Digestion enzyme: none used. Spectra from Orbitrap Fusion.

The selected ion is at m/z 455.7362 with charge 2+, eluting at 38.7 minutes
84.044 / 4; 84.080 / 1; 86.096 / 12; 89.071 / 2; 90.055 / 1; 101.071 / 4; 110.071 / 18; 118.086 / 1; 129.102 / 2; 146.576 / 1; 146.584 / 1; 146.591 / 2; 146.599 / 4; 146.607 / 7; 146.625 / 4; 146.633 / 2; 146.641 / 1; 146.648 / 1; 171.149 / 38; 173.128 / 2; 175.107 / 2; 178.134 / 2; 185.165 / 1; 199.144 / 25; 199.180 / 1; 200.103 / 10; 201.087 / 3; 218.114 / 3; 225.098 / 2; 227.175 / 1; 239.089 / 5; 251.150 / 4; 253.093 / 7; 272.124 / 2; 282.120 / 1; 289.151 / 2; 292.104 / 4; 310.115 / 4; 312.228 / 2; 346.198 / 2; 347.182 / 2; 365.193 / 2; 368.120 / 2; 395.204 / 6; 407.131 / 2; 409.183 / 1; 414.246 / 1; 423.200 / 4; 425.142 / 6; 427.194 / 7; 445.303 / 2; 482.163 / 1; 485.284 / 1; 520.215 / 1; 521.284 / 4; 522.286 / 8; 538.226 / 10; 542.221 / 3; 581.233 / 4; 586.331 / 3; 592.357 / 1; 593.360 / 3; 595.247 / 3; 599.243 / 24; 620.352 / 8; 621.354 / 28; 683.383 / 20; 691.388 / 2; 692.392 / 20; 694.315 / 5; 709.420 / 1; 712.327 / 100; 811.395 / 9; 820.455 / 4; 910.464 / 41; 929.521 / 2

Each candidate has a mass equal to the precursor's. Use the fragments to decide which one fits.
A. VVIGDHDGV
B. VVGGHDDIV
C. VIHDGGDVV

Select A (VVIGDHDGV). Ion matches (b and y): 9 for A, 5 for B and 3 for C.

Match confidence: 0.99
Peak labels:
| m/z | ion |
|---|---|
| 118.086 | y1 |
| 175.107 | y2 |
| 427.194 | y4 |
| 542.221 | y5 |
| 599.243 | y6 |
| 712.327 | y7 |
| 811.395 | y8 |
| 199.144 | b2 |
| 312.228 | b3 |
| 272.124 | y3-H2O |
| 409.183 | y4-H2O |
| 581.233 | y6-H2O |
| 694.315 | y7-H2O |
| 171.149 | a2 |
| 910.464 | p |
| 225.098 | int. DH-CO |
| 253.093 | int. DH |
| 310.115 | int. GDH |
| 368.120 | int. DHD |
| 423.200 | int. IGDH |
| 425.142 | int. GDHD |
| 86.096 | immonium L/I |
| 110.071 | immonium H |